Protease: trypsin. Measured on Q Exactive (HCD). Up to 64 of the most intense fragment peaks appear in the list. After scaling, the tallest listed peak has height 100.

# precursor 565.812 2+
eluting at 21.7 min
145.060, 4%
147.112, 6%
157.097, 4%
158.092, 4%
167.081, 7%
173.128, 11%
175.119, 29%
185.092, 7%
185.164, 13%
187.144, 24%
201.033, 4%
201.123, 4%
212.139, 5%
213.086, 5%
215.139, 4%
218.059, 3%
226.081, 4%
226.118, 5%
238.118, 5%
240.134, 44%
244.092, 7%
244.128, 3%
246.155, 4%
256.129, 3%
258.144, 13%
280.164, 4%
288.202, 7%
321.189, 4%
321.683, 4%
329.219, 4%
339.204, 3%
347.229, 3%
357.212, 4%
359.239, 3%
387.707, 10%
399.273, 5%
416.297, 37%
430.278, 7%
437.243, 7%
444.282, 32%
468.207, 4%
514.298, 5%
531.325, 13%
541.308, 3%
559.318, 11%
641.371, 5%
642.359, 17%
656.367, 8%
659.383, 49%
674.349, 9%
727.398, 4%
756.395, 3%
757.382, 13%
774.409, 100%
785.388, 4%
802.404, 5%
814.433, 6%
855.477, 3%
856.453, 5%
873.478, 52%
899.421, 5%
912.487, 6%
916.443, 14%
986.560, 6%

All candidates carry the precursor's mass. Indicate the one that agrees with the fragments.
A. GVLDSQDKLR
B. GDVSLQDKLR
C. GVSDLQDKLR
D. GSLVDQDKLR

The answer is D.

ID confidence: confident, 99%
Labelled peaks: 145.060 -> b2, 158.092 -> y1-NH3, 173.128 -> int SL-CO, 175.119 -> y1, 201.123 -> int SL, 240.134 -> b3-H2O, 244.092 -> int DQ, 244.128 -> int DK, 258.144 -> b3, 288.202 -> y2, 321.189 -> y5-H2O 2+, 321.683 -> y5-NH3 2+, 329.219 -> a4, 339.204 -> b4-H2O, 357.212 -> b4, 387.707 -> y6 2+, 399.273 -> y3-NH3, 416.297 -> y3, 437.243 -> y7 2+, 514.298 -> y4-NH3, 531.325 -> y4, 641.371 -> y5-H2O, 642.359 -> y5-NH3, 659.383 -> y5, 756.395 -> y6-H2O, 757.382 -> y6-NH3, 774.409 -> y6, 856.453 -> y7-NH3, 873.478 -> y7, 986.560 -> y8